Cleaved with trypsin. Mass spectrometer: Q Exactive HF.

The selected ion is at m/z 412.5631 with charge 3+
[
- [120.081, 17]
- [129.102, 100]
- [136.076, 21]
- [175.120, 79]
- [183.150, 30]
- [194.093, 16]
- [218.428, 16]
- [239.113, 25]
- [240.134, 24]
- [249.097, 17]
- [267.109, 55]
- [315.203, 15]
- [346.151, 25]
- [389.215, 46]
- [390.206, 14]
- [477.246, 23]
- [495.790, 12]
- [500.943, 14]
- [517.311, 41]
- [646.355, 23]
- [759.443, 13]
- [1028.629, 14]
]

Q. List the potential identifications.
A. HEPLLEKVDR, 0.99

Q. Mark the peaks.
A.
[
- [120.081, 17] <?>
- [129.102, 100] <?>
- [136.076, 21] <?>
- [175.120, 79] <y1>
- [183.150, 30] <?>
- [194.093, 16] <?>
- [218.428, 16] <?>
- [239.113, 25] <a2>
- [240.134, 24] <?>
- [249.097, 17] <b2-H2O>
- [267.109, 55] <b2>
- [315.203, 15] <?>
- [346.151, 25] <b3-H2O>
- [389.215, 46] <y3>
- [390.206, 14] <?>
- [477.246, 23] <b4>
- [495.790, 12] <?>
- [500.943, 14] <?>
- [517.311, 41] <y4>
- [646.355, 23] <y5>
- [759.443, 13] <y6>
- [1028.629, 14] <?>
]